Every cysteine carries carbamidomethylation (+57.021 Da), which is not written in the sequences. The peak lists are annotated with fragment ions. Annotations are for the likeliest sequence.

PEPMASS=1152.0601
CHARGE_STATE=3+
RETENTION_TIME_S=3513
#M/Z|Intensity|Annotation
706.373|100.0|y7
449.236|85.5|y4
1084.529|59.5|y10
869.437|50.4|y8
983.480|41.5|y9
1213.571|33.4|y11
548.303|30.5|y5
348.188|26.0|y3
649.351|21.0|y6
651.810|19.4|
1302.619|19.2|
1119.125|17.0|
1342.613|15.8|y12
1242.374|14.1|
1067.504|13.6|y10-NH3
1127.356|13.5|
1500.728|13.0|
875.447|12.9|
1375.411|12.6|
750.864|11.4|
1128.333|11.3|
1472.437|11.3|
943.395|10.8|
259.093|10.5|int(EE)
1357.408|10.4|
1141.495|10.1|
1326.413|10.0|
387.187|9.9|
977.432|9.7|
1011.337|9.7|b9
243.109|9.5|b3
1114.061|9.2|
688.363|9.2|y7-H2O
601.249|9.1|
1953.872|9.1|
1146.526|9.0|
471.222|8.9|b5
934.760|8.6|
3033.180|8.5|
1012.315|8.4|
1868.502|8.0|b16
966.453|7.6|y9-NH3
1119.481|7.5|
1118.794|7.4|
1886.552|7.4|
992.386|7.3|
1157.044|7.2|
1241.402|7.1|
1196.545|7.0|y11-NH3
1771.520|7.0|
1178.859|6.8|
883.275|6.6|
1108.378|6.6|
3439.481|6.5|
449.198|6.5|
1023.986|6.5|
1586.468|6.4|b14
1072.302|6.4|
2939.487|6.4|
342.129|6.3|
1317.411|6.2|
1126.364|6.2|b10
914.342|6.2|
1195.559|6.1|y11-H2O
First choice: ANGLDES[Phospho]DEDDDDDS[Phospho]DDEEETNYGTVTNSK
Match confidence: 0.99
Molecular formula: C127H190N34O75P2
Theoretical neutral mass: 3453.1574 Da
Error: +0.3 ppm
Matched intensity: 59%
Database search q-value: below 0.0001
Measured neutral mass: 3453.158 Da
Order not shown by the fragments: A1-G3, L4-D5, E6-E9, S15-D16, D17-E18, N28-K30

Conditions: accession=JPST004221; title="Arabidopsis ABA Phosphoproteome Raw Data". Derived from Arabidopsis thaliana. Sample details: strain: Col-0; genotype: wild type; material: root; treatment: abscisic acid (ABA); dose: 50 µM; time: 0 min; extract: phosphopeptide enrichment (HAMMOC). The peptides come from proteins digested with trypsin. Peptides were fragmented with HCD and the spectra were recorded on Q Exactive.